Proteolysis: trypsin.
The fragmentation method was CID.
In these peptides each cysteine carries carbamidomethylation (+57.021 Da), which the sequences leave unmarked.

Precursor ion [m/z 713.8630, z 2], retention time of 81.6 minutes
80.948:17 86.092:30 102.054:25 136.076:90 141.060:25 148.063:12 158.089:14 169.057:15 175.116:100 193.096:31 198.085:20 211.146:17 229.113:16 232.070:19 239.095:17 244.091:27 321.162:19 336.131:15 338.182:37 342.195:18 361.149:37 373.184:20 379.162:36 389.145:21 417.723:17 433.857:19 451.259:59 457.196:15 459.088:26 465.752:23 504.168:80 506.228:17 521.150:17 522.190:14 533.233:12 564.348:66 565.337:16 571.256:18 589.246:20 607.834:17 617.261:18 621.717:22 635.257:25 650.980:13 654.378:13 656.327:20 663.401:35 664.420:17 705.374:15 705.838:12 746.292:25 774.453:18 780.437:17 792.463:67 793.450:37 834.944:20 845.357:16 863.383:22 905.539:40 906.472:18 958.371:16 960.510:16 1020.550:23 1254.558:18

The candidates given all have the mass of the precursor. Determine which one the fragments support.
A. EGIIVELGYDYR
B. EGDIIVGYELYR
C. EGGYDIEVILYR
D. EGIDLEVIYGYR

The answer is C.

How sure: 0.99
Peaks accounted for:
102.05,a1
136.08,imm. Y
175.12,y1
244.09,b3
321.16,y2-NH3
338.18,y2
389.15,b4-H2O
451.26,y3
504.17,b5-H2O
522.19,b5
564.35,y4
617.26,b6-H2O
635.26,b6
746.29,b7-H2O
774.45,y6-H2O
792.46,y6
845.36,b8-H2O
863.38,b8
905.54,y7